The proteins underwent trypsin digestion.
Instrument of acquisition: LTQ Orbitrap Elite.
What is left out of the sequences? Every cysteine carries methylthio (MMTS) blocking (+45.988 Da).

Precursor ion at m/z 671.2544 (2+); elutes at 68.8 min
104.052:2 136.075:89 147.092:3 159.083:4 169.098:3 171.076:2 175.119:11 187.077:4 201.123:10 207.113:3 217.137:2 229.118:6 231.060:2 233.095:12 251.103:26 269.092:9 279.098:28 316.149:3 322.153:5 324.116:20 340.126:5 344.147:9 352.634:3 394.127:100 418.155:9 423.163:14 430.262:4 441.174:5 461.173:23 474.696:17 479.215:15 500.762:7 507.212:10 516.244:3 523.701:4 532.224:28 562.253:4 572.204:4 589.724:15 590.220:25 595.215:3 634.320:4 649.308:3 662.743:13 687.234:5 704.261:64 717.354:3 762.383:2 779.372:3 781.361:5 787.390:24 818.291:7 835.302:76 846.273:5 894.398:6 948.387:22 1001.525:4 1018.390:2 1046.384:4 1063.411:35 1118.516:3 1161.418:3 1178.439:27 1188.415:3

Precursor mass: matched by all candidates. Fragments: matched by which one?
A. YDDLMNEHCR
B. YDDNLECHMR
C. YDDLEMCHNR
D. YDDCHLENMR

A

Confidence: 0.99
Fragment annotation: y1 175.12, y2 324.12, y3 461.17, y4 590.22, y5 704.26, y5^2+ 352.63, y6 835.30, y6^2+ 418.16, y7 948.39, y7^2+ 474.70, y8 1063.41, y9 1178.44, y9^2+ 589.72, b2 279.10, b3 394.13, b4 507.21, b8 1018.39, y4-18 572.20, y5-17 687.23, y8-17 1046.38, y8-17^2+ 523.70, y9-17 1161.42, a2 251.10, a4 479.22, precursor-17^2+ 662.74, DL-28 internal 201.12, DL internal 229.12, DD internal 231.06, DDL internal 344.15, M immonium 104.05, Y immonium 136.08